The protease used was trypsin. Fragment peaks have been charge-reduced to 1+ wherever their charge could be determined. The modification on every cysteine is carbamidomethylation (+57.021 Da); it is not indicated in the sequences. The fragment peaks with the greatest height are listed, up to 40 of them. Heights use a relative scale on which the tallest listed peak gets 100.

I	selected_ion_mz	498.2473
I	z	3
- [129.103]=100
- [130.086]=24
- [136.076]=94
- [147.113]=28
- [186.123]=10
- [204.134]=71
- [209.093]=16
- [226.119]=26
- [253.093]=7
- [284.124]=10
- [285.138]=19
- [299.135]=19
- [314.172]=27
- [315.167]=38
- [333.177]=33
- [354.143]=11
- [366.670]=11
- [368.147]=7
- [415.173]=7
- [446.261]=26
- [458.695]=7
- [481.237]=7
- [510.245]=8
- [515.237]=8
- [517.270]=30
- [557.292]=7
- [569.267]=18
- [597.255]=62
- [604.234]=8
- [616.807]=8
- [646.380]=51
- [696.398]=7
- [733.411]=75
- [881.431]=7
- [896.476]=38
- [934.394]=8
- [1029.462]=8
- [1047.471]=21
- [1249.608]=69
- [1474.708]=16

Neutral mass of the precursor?
Taking the proton mass 1.00728 off the m/z and then multiplying by 3 gives 1491.720 Da.

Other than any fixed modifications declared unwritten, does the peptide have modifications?
The answer is no.

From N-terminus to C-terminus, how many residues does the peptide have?
It contains 13 residues.

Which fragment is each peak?
* 147.113 = y1
* 204.134 = y2
* 333.177 = y3
* 446.261 = y4
* 646.380 = y6
* 733.411 = y7
* 896.476 = y8
* 517.270 = y9(2+)
* 1249.608 = y11
* 299.135 = b5(2+)
* 934.394 = b8
* 1047.471 = b9
* 129.103 = y1-18
* 130.086 = y1-17
* 186.123 = y2-18
* 315.167 = y3-18
* 226.119 = b2-18
* 415.173 = b7-18(2+)
* 458.695 = b8-18(2+)
* 1029.462 = b9-18
* 515.237 = b9-18(2+)
* 253.093 = int(DH)
* 354.143 = int(TDH)
* 136.076 = immonium Y

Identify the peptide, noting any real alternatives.
DKTDHYSSLIEGK [very high, 99%]